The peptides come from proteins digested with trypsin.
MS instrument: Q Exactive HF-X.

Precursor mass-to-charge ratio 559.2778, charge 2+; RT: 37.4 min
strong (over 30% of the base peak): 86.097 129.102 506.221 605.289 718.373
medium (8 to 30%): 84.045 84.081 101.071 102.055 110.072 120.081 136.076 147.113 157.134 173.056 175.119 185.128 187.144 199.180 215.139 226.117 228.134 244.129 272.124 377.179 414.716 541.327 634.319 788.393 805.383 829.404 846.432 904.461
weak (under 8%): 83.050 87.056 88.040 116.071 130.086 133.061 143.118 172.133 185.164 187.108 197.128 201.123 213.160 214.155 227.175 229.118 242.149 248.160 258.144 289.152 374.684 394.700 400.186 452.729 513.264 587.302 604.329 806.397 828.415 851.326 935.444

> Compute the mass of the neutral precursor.
1116.541 Da; that is (m/z − 1.00728) times 2.

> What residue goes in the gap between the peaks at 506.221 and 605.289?
The step is 99.068; valine (V) has residue mass 99.068 and matches it.

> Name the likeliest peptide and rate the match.
DGVQLVESN[Deamidated]R
Posterior probability: 0.99
Alternatives: none

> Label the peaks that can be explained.
86.097 -> L/I immonium | 605.289 -> y5 | 718.373 -> y6 | 506.221 -> y4 | 175.119 -> y1 | 846.432 -> y7 | 101.071 -> Q immonium | 272.124 -> b3 | 414.716 -> y7-H2O++ | 829.404 -> y7-NH3 | 84.045 -> E-H2O immonium | 377.179 -> y3 | 244.129 -> a3 | 228.134 -> internal-VQ | 102.055 -> E immonium | 173.056 -> b2 | 400.186 -> b4 | 229.118 -> internal-VE | 242.149 -> internal-QL | 213.160 -> internal-LV | 185.164 -> internal-LV-CO | 88.040 -> a1 | 828.415 -> b8 | 214.155 -> internal-QL-CO | 513.264 -> b5 | 201.123 -> internal-VE-CO

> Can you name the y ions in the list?
y1, y3, y4, y5, y6 and y7.

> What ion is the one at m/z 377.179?
The signal at m/z 377.179 corresponds to y3, namely the last 3 residues (SNR), charge 1+.

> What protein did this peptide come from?
Fibroblast growth factor receptor (A0A8C2QNN0), residues 73 to 82 (shared; other genes: 2).

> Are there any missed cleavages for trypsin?
No missed cleavages.